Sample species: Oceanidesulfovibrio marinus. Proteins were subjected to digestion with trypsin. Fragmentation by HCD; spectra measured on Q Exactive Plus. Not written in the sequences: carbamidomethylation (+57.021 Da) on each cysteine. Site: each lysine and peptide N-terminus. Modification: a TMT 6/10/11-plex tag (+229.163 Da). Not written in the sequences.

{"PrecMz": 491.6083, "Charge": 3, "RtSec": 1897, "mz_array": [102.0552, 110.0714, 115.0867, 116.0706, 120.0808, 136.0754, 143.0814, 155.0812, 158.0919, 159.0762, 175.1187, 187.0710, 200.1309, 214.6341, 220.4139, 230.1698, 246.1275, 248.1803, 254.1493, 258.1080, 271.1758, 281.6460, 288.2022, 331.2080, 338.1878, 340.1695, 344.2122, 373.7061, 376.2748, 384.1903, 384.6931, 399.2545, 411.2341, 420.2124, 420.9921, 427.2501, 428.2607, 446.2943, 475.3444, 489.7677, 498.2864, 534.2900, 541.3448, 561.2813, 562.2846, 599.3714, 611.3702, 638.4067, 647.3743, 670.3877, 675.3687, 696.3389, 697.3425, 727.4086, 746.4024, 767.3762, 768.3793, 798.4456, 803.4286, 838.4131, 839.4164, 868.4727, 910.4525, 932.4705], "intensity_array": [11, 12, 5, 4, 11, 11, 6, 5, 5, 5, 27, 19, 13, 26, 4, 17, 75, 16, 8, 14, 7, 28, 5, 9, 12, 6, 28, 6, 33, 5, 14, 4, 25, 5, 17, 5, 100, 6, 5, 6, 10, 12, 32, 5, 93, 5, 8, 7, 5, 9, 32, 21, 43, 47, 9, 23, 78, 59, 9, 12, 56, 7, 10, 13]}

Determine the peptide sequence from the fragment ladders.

Precursor m/z 491.6083, charge 3+, neutral mass 1471.803 Da.

Take water plus a proton (19.018) as the start and read the y series from the C-terminus:
y1 175.1187: +156.1009 = R
y? 331.2080: +156.0893 = a gap (could be R, or G + V, in either order)
y? 428.2607: +97.0527 = P
y? 541.3448: +113.0841 = L/I
y? 670.3877: +129.0429 = E
y? 727.4086: +57.0209 = G
y? 798.4456: +71.0370 = A
From the last y ion to the intact peptide (MH+): 674.36 = an unassigned stretch

The b series is read from the N-terminus and starts from a proton (1.007):
b1 344.2122: +343.2049 = N with the terminal +229.16
b3 562.2846: +218.0724 = a gap (could be A + M(+15.99), or M + S, in either order)
b4 675.3687: +113.0841 = L/I
b5 746.4024: +71.0337 = A
b6 803.4286: +57.0262 = G
b7 932.4705: +129.0419 = E

Combined: N{218.0724}LAGELP{156.0893}R. These steps give only the mass of each gap. L is written for L/I.

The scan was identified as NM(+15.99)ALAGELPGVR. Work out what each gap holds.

The gap of 218.0724 is M(+15.99)A, calculated 218.073.
The gap of 156.0893 is GV, calculated 156.090.
Its calculated mass is 1471.802 Da, and the precursor gives 1471.803.

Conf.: 0.99
Fragment annotation:
102.0552 → immonium E
155.0812 → PG internal
158.0919 → y1-NH3
159.0762 → GE-CO internal
175.1187 → y1
187.0710 → GE internal
214.6341 → y4 2+
230.1698 → cleaved tag
254.1493 → PGV internal
258.1080 → AGE internal
271.1758 → y5 2+
331.2080 → y3
344.2122 → b1
411.2341 → y4-NH3
427.2501 → b2-CH4SO
428.2607 → y4
498.2864 → b3-CH4SO
534.2900 → a3
541.3448 → y5
562.2846 → b3
611.3702 → b4-CH4SO
647.3743 → a4
670.3877 → y6
675.3687 → b4
727.4086 → y7
746.4024 → b5
798.4456 → y8
803.4286 → b6
868.4727 → b7-CH4SO
932.4705 → b7